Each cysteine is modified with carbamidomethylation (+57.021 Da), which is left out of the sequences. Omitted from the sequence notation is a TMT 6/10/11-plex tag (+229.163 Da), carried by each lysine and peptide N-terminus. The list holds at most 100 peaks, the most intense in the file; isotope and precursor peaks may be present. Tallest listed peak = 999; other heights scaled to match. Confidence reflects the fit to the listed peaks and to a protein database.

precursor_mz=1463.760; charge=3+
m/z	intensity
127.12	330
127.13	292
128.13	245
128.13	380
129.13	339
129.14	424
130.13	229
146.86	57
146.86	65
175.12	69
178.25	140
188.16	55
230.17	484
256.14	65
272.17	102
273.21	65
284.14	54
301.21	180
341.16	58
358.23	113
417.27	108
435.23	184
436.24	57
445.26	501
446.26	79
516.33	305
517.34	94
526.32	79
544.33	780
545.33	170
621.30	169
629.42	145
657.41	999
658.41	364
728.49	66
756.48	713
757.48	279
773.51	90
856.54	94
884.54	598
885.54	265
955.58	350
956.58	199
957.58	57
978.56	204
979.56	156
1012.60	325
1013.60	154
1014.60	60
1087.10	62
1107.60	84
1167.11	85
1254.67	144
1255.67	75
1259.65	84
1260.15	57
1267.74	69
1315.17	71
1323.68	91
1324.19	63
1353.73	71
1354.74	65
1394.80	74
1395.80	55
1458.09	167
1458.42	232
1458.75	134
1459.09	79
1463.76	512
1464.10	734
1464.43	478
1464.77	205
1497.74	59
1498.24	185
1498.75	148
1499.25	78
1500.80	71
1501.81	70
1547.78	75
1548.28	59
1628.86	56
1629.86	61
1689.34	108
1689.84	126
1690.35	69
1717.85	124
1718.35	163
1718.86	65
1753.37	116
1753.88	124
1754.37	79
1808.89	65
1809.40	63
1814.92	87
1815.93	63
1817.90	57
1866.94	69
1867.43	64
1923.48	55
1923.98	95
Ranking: {"AGSVLVQAGPWVGYEQ(deam)ANCKGEQFVFEKGEYPR": "about even, 45%", "AGSVLVQAGPWVGYEQANCKGEQFVFEKGEYPR at M+1": "less likely, 20%", "AGSVLVQAGPWVGYEQAN(deam)CKGEQFVFEKGEYPR": "less likely, 20%", "AGSVLVQAGPWVGYEQANCKGEQ(deam)FVFEKGEYPR": "less likely, 10%"}
Measured neutral mass: 4388.258 Da
Peak identities (best match):
- reporter ion, 127.12
- reporter ion, 127.13
- reporter ion, 128.13
- reporter ion, 128.13
- reporter ion, 129.13
- reporter ion, 129.14
- reporter ion, 130.13
- y1, 175.12
- whole tag, 230.17
- int PW-CO, 256.14
- y2, 272.17
- a1, 273.21
- int PW, 284.14
- b1, 301.21
- int GPW, 341.16
- b2, 358.23
- a3, 417.27
- y3, 435.23
- y3 M+1, 436.24
- b3, 445.26
- b3 M+1, 446.26
- a4, 516.33
- a4 M+1, 517.34
- b4-H2O, 526.32
- b4, 544.33
- b4 M+1, 545.33
- y5, 621.30
- a5, 629.42
- b5, 657.41
- b5 M+1, 658.41
- a6, 728.49
- b6, 756.48
- b6 M+1, 757.48
- a7, 856.54
- b7, 884.54
- b7 M+1, 885.54
- b8, 955.58
- b8 M+1, 956.58
- b8 M+2, 957.58
- y6, 978.56
- y6 M+1, 979.56
- b9, 1012.60
- b9 M+1, 1013.60
- b9 M+2, 1014.60
- y7, 1107.60
- y8, 1254.67
- y8 M+1, 1255.67
- y18-NH3²⁺, 1315.17
- y18²⁺, 1323.68
- y18²⁺ M+1, 1324.19
- y9, 1353.73
- y9 M+1, 1354.74
- b12, 1394.80
- b12 M+1, 1395.80
- precursor-NH3³⁺, 1458.09
- precursor-NH3³⁺ M+1, 1458.42
- precursor-NH3³⁺ M+2, 1458.75
- precursor-NH3³⁺ M+3, 1459.09
- precursor³⁺, 1463.76
- precursor³⁺ M+1, 1464.10
- precursor³⁺ M+2, 1464.43
- precursor³⁺ M+3, 1464.77
- y21²⁺, 1498.24
- y21²⁺ M+1, 1498.75
- y21²⁺ M+2, 1499.25
- y10, 1500.80
- y10 M+1, 1501.81
- y11, 1628.86
- y11 M+1, 1629.86
- y24²⁺, 1689.34
- y24²⁺ M+1, 1689.84
- y24²⁺ M+2, 1690.35
- y25²⁺, 1717.85
- y25²⁺ M+1, 1718.35
- y25²⁺ M+2, 1718.86
- y26²⁺, 1753.37
- y26²⁺ M+1, 1753.88
- y26²⁺ M+2, 1754.37
- y27-NH3²⁺, 1808.89
- y27-NH3²⁺ M+1, 1809.40
- y13, 1814.92
- y13 M+1, 1815.93
- y28²⁺, 1866.94
- y28²⁺ M+1, 1867.43
- y29²⁺, 1923.48
- y29²⁺ M+1, 1923.98

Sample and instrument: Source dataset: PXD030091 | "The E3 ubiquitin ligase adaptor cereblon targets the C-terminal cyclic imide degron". Organisms in this study: Homo sapiens and Bos taurus. Sample conditions: material: eye lens; extract: tryptic peptides, high-pH reversed-phase fraction; fraction: 4. Protein digestion was performed with trypsin. MS instrument: Orbitrap Fusion Lumos | fragmentation: HCD.